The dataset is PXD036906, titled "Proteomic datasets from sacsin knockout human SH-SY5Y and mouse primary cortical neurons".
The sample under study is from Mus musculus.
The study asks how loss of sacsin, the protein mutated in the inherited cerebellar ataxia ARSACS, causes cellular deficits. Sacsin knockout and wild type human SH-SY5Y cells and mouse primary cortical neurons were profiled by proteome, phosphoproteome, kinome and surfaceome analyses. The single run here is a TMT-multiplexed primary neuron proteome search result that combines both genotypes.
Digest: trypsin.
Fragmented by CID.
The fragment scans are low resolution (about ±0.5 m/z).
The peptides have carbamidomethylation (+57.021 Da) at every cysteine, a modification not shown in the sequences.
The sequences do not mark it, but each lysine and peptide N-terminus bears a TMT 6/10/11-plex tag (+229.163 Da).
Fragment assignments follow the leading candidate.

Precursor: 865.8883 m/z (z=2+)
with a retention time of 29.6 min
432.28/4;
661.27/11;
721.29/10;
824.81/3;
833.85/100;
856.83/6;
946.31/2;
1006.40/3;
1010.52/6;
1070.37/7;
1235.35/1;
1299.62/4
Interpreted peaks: 661.27 y(7) | 721.29 b(5) | 856.83 p-18^2 | 1010.52 y(10) | 1070.37 b(8)
Proposed sequence: SDSSDSM(+15.99)DTGAGSIR, probability 0.90
Matched intensity: 26% | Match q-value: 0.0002 | Source protein: ATPase inhibitor, mitochondrial (Atp5if1, O35143) | Species: Mus musculus | Neutral mass: 1729.762 Da | Termini: one end was not made by the enzyme | Residues the ladder does not order: S1-D5, S6-D8, T9-R15